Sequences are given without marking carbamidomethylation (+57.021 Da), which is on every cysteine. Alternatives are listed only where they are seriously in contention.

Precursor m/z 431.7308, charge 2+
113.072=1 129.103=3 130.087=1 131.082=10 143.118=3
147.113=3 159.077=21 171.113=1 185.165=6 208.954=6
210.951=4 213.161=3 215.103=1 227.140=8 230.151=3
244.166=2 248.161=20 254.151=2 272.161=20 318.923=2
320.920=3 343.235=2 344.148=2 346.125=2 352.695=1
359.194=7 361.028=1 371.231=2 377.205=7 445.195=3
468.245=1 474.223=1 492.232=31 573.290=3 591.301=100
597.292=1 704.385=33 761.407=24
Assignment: TGIVDETK, probability 99%
PTMs: none | Chemical formula: C36H63N9O15 | Calculated mass: 861.4444 Da | Mass error: +3.1 ppm | Matched intensity: 93% | Backbone bonds with an ion: 7 of 7 | Neutral mass: 861.447 Da
Fragment annotation:
113.072=1[none] 129.103=3[y1-18] 130.087=1[y1-17] 131.082=10[a2] 143.118=3[internal GI-28]
147.113=3[y1] 159.077=21[b2] 171.113=1[internal GI] 185.165=6[internal IV-28] 208.954=6[none]
210.951=4[none] 213.161=3[internal IV] 215.103=1[internal VD] 227.140=8[none] 230.151=3[y2-18]
244.166=2[a3] 248.161=20[y2] 254.151=2[b3-18] 272.161=20[b3] 318.923=2[none]
320.920=3[none] 343.235=2[a4] 344.148=2[internal VDE] 346.125=2[internal DET] 352.695=1[y6^2]
359.194=7[y3-18] 361.028=1[none] 371.231=2[b4] 377.205=7[y3] 445.195=3[internal VDET]
468.245=1[b5-18] 474.223=1[y4-18] 492.232=31[y4] 573.290=3[y5-18] 591.301=100[y5]
597.292=1[b6-18] 704.385=33[y6] 761.407=24[y7]

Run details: Species of origin: Homo sapiens. enzyme=trypsin. Fragmentation was done with HCD.